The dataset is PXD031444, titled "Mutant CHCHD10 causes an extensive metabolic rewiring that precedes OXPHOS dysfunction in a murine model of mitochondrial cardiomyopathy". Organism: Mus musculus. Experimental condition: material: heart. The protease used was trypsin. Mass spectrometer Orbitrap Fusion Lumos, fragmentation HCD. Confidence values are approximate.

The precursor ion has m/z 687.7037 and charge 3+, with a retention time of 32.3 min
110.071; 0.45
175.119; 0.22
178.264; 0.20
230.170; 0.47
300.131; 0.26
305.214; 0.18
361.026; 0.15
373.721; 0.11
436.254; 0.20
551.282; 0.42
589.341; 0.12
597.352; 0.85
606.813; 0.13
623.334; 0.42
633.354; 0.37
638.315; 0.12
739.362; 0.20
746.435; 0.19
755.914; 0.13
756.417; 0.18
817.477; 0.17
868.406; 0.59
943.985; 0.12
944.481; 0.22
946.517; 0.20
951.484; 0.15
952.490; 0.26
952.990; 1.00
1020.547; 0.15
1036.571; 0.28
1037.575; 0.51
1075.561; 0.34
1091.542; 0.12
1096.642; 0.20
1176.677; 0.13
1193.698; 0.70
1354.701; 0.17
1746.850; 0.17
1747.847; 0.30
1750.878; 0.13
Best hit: not identified